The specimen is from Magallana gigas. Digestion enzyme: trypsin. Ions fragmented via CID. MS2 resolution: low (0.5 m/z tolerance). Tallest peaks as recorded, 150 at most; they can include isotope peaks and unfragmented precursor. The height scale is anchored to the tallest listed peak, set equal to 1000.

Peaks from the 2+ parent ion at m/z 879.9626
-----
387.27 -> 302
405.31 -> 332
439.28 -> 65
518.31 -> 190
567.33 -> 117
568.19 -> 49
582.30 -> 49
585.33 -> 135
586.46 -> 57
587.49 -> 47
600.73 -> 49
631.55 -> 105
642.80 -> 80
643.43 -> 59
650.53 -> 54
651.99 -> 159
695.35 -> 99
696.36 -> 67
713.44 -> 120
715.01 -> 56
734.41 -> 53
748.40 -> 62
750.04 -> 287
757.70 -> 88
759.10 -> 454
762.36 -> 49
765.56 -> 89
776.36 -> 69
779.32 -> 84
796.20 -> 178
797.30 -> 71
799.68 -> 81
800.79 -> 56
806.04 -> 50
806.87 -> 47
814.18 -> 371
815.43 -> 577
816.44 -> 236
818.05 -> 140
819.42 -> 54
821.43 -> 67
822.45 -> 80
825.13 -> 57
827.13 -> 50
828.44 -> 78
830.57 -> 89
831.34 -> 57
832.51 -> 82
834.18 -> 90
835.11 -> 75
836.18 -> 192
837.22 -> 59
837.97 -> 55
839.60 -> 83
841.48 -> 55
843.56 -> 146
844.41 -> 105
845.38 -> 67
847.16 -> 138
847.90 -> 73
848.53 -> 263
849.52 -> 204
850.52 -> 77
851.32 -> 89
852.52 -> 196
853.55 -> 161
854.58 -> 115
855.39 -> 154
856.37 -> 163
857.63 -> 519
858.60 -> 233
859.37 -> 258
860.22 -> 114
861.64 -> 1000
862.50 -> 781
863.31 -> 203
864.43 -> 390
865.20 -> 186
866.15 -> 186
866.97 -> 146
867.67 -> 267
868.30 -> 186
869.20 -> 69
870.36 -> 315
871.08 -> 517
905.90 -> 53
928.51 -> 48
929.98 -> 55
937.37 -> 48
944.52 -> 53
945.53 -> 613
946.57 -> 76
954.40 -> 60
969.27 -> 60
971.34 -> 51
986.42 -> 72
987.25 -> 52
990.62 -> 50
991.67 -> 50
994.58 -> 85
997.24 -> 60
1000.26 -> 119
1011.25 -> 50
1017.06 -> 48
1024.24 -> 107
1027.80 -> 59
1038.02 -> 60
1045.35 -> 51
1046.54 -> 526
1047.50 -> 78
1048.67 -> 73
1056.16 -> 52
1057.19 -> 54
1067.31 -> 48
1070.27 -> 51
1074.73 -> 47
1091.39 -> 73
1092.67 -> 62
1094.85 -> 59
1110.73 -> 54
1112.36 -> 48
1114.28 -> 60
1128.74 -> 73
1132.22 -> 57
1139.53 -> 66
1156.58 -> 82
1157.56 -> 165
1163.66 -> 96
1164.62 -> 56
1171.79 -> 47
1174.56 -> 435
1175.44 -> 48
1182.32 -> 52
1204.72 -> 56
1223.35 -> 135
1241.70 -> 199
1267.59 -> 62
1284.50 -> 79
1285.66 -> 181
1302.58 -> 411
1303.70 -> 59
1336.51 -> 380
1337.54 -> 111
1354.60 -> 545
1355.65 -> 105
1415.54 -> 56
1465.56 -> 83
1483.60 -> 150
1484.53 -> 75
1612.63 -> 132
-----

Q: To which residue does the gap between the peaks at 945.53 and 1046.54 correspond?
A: The residue matching the gap of 101.01 is threonine (T), residue mass 101.05.

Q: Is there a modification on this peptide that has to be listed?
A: Negative.

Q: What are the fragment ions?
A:
m/z 405.31: y3
m/z 439.28: b4-H2O
m/z 518.31: y4
m/z 567.33: b5-H2O
m/z 585.33: b5
m/z 586.46: b5 iso1
m/z 631.55: y5
m/z 651.99: y11++
m/z 695.35: b6-H2O
m/z 713.44: b6
m/z 759.10: y13++ or y6
m/z 814.18: b7
m/z 871.08: prec-H2O++
m/z 945.53: y8
m/z 946.57: y8 iso1
m/z 1000.26: b9
m/z 1046.54: y9
m/z 1047.50: y9 iso1
m/z 1156.58: y10-H2O
m/z 1157.56: y10-NH3
m/z 1174.56: y10
m/z 1175.44: y10 iso1
m/z 1241.70: b11
m/z 1284.50: y11-H2O
m/z 1285.66: y11-NH3
m/z 1302.58: y11
m/z 1303.70: y11 iso1
m/z 1354.60: b12
m/z 1355.65: b12 iso1
m/z 1465.56: b13-H2O
m/z 1483.60: b13
m/z 1484.53: b13 iso1
m/z 1612.63: b14

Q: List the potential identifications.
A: IETIQQTGEQLIEEK - confident

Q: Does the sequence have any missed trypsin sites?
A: Missed cleavages: none.

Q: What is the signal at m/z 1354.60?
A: m/z 1354.60: b12, the first 12 residues (IETIQQTGEQLI), charge 1+.